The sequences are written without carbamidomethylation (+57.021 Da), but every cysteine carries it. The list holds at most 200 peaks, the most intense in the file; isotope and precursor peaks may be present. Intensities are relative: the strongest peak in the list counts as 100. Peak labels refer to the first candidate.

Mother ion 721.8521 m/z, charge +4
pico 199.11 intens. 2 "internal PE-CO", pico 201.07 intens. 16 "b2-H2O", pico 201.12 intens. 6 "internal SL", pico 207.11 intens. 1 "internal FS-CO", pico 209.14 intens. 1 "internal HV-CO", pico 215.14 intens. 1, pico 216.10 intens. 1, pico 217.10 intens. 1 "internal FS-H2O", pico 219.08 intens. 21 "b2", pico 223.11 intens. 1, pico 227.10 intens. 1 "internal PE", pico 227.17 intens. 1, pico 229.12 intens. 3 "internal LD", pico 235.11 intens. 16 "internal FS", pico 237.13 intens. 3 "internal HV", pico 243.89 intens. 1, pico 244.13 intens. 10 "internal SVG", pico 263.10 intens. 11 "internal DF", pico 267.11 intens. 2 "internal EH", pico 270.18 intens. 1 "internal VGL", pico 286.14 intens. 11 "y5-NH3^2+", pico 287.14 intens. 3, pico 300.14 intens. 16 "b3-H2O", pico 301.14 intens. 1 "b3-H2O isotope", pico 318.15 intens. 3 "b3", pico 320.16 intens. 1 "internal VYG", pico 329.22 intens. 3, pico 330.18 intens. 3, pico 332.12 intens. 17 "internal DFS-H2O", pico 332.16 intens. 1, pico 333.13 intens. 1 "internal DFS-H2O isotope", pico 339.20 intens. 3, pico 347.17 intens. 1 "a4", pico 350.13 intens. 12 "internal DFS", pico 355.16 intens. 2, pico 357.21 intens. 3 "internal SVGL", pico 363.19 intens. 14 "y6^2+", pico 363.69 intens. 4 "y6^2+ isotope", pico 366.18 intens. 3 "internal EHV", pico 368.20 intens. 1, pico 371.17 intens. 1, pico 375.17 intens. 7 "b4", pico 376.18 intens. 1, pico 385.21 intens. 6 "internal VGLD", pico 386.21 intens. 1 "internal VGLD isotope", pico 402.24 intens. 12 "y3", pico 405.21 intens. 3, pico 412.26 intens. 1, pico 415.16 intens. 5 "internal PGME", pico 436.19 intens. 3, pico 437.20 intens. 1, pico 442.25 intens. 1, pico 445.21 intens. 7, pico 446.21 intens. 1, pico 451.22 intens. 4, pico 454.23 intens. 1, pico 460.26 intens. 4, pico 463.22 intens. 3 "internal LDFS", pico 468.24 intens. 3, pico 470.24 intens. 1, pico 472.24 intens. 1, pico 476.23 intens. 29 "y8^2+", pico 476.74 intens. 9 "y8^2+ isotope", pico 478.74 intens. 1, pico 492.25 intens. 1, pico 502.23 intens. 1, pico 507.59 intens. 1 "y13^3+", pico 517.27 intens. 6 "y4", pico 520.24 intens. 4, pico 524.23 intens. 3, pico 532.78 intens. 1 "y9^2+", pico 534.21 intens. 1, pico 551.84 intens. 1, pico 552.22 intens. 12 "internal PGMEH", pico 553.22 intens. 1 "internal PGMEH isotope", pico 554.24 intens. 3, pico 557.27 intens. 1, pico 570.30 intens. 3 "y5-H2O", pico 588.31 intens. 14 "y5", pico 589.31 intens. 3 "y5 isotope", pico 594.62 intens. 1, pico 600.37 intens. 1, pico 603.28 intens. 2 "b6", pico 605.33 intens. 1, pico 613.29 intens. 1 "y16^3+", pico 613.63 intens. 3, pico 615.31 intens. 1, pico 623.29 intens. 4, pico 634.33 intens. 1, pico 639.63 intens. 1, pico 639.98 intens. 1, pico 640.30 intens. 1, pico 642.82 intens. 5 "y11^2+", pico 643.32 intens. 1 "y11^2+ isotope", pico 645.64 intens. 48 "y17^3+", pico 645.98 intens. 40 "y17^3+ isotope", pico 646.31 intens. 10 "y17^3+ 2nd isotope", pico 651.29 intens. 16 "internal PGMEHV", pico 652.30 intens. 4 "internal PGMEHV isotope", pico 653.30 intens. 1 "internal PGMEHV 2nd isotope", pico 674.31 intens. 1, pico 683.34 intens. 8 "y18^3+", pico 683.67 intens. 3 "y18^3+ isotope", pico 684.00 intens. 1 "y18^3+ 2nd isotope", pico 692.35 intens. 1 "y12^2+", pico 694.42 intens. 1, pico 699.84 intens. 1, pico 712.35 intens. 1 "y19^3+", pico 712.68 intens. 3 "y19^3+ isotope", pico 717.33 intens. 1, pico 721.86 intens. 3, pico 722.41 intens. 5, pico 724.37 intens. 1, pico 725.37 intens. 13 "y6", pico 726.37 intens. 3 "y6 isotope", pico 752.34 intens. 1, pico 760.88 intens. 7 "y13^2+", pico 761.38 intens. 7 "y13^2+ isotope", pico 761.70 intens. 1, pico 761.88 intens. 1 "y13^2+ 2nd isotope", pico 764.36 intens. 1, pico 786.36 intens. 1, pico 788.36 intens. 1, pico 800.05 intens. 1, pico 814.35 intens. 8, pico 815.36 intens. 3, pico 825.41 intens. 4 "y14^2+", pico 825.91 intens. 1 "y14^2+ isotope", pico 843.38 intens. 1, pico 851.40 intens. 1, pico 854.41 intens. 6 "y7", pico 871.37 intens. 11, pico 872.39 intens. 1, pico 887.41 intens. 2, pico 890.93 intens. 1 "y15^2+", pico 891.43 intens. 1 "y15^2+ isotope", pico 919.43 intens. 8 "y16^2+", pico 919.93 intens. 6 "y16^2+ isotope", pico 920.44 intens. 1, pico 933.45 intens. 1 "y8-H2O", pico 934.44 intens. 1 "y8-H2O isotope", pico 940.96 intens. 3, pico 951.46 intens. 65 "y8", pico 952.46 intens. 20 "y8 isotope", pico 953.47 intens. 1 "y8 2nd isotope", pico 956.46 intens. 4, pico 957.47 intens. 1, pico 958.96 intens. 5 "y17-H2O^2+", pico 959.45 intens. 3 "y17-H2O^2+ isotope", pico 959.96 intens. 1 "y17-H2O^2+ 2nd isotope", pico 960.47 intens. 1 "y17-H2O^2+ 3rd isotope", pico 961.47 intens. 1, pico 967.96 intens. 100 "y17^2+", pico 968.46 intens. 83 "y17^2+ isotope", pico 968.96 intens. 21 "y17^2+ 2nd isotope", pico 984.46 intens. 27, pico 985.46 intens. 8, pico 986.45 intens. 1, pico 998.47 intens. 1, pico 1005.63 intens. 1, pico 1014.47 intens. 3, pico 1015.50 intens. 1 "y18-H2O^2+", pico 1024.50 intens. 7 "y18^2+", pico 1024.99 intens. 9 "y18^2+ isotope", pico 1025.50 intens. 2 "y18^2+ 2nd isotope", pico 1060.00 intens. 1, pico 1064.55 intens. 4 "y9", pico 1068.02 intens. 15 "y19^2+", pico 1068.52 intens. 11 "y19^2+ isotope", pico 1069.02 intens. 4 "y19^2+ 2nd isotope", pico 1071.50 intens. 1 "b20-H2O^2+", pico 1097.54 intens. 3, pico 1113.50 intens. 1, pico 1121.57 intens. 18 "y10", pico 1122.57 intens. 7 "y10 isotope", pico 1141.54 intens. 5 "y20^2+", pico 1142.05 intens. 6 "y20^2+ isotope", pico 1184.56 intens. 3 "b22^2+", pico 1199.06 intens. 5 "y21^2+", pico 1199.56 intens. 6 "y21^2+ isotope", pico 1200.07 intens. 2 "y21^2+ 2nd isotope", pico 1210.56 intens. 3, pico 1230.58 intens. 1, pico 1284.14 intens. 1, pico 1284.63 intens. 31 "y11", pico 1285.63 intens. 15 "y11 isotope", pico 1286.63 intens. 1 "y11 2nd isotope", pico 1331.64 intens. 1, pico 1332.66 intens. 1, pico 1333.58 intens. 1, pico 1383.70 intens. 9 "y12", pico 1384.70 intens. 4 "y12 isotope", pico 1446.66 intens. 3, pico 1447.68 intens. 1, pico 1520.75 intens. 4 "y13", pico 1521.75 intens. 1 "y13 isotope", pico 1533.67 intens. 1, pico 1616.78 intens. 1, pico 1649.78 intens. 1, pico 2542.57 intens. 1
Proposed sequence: MSVGLDFSLPGMEHVYGIPEHADNLR
Assignment confidence: very strong, 99%
Molecular formula: C127H194N34O39S2
Theoretical neutral mass: 2883.3684 Da
Mass error: +3.8 ppm
Explained intensity: 83%
From protein: Neutral alpha-glucosidase AB (GANAB, Q14697)
Position in protein: 242-267
Observed mass: 2883.379 Da

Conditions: The biological material was derived from Homo sapiens. Conditions of this sample: strain: HCA2-hTert; material: primary fibroblasts; genotype: ATG7 knockout; treatment: heavy SILAC labeling (13C6 Arg, 13C6 Lys); time: 6 days of labeling; medium: SILAC MEM with 15% dialyzed FBS; setting: confluent quiescent culture. MS/MS fragmentation: HCD.